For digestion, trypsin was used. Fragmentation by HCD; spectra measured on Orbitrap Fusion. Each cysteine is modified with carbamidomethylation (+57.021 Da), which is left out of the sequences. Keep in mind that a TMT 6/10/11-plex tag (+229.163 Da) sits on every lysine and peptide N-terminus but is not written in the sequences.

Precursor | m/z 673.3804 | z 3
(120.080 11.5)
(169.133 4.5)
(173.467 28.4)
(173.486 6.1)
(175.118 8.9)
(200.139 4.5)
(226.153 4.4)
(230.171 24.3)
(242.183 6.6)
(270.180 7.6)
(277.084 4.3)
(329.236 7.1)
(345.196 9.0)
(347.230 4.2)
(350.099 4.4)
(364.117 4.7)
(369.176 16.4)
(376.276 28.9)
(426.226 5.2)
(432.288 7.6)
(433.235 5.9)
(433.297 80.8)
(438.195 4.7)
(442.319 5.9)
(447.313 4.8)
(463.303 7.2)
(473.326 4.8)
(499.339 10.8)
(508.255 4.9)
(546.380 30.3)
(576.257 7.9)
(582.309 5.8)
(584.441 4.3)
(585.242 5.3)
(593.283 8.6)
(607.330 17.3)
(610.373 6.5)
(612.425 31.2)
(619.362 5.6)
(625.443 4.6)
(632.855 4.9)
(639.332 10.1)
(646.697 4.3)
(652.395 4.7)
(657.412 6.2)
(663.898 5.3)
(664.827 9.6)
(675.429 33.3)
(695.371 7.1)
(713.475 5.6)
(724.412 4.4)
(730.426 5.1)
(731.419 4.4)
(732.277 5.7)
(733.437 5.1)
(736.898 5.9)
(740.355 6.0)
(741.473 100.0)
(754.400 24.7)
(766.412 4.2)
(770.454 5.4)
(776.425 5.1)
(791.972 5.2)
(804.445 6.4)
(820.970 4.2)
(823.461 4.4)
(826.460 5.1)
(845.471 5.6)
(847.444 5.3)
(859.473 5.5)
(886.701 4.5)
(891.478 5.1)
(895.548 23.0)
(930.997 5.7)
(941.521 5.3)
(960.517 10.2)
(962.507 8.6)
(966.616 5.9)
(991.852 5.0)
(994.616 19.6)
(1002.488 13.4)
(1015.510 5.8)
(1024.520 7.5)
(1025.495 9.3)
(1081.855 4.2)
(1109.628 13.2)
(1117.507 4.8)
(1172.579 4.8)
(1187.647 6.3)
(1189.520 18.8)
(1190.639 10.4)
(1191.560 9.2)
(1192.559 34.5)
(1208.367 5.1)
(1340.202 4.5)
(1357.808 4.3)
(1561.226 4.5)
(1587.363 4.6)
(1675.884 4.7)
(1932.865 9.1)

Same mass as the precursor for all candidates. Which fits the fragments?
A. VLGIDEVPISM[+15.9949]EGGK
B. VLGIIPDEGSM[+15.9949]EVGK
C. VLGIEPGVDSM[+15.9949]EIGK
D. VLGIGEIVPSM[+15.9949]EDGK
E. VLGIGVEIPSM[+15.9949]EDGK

It's C: VLGIEPGVDSM[+15.9949]EIGK. b and y ions that find a matching peak: 7 for A, 6 for B, 14 for C, 6 for D and 6 for E.

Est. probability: 0.99
Fragment annotation: 376.28 = y1 +K; 433.30 = y2 +G; 546.38 = y3 +I; 675.43 = y4 +E; 1024.52 = y7 +DSM[+15.9949]; 639.33 = y10^2 +PGV; 329.24 = b1 +V; 442.32 = b2 +L; 499.34 = b3 +G; 612.43 = b4 +I; 741.47 = b5 +E; 895.55 = b7 +PG; 994.62 = b8 +V; 1109.63 = b9 +D; 657.41 = y4-H2O; 804.45 = y5-H2O; 891.48 = y6-H2O; 960.52 = y7-CH4SO; 607.33 = y10-CH4SO^2; 713.48 = a5; 966.62 = a8; 277.08 = int. M[+15.9949]E; 350.10 = int. DSM[+15.9949]; 364.12 = int. SM[+15.9949]E; 369.18 = int. PGVD; 230.17 = tag ion